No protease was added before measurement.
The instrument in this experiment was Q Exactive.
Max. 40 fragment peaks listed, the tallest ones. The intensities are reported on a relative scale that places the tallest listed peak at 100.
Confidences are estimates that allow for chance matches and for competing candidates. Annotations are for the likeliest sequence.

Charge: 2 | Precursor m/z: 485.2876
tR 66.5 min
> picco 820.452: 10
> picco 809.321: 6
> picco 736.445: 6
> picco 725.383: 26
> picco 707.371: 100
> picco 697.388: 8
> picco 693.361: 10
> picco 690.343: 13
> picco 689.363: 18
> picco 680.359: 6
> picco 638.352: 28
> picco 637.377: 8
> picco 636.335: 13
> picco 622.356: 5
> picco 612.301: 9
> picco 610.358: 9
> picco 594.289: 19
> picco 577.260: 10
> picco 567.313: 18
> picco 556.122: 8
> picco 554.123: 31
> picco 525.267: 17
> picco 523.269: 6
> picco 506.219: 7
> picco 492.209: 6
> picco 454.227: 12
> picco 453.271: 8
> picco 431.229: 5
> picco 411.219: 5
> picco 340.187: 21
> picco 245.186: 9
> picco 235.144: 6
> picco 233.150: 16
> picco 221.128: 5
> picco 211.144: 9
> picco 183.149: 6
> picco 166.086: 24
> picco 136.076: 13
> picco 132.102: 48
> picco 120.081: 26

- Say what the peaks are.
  [(132.102, "y1 +L"), (245.186, "y2 +I"), (211.144, "b2 +LP"), (453.271, "b4 +LE"), (567.313, "b5 +N"), (638.352, "b6 +A"), (725.383, "b7 +S"), (707.371, "b7-H2O"), (820.452, "b8-H2O"), (183.149, "a2"), (610.358, "a6"), (697.388, "a7"), (340.187, "int PLE"), (454.227, "int PLEN"), (525.267, "int PLENA"), (612.301, "int PLENAS")]

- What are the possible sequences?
  LPLENASIL - 99%

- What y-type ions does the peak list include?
  y1 and y2.

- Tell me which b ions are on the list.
  b2, b4, b5, b6 and b7.